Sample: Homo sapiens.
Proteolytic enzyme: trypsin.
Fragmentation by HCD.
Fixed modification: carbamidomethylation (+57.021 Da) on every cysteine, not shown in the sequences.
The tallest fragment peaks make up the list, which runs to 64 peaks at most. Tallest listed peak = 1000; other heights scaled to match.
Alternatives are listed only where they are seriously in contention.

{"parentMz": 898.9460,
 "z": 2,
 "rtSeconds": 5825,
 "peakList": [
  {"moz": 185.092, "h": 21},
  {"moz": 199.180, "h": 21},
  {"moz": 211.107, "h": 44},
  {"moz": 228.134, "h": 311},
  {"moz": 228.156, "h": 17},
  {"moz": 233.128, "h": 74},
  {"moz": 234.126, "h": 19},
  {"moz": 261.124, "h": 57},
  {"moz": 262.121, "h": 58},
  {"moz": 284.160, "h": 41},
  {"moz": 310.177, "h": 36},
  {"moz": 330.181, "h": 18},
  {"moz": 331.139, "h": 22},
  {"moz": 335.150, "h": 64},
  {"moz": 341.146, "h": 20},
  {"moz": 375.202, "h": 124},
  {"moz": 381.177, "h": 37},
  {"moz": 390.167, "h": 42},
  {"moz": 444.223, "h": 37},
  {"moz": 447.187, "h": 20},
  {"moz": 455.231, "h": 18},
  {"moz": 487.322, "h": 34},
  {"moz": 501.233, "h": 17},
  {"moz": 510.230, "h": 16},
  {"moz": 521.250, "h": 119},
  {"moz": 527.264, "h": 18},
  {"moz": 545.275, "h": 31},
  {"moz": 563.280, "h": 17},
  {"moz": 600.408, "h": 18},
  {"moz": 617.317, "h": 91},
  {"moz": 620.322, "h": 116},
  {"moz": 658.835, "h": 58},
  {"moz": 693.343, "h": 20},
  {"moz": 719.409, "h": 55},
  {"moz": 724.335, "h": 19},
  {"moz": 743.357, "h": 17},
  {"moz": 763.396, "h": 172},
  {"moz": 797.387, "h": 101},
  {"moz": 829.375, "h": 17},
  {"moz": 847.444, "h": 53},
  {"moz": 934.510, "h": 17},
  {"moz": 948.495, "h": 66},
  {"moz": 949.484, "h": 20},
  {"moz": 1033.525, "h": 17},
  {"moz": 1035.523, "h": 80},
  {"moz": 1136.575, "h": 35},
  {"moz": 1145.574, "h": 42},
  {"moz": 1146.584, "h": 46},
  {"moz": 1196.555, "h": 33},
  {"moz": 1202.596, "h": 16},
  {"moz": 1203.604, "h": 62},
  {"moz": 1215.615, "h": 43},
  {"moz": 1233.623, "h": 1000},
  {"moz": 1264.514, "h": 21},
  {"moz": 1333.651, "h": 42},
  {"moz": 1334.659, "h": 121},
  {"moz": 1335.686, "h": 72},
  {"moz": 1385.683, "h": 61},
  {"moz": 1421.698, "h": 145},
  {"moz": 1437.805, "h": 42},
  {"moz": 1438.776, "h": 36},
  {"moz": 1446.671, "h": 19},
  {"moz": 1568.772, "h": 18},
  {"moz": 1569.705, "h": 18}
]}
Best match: LNFSTPTSTNIVSVCR via the M+1 peak [highly likely]
Modifications: only the fixed ones
Molecular formula: C76H126N22O26S
Calculated mass: 1794.8934 Da
Explained intensity: 64%
Protein match: Phosphoribosylformylglycinamidine synthase (PFAS, O15067)
Location: 94-109
Measured neutral mass: 1795.877 Da (M+1 peak)
Order taken from the database: L1-N2, N10-I11, S13-V14, C15-R16
Explained peaks: 211.107 is b2-NH3 | 228.134 is b2 | 262.121 is internal-NF | 335.150 is y2 | 375.202 is b3 | 444.223 is b4-H2O | 501.233 is internal-PTSTN | 521.250 is y4 | 545.275 is b5-H2O | 563.280 is b5 | 617.317 is y11^2+ | 620.322 is y5 | 658.835 is y12-H2O^2+ | 847.444 is y7 | 948.495 is y8 | 1035.523 is y9 | 1136.575 is y10 | 1215.615 is y11-H2O | 1233.623 is y11 | 1334.659 is y12 | 1421.698 is y13 | 1568.772 is y14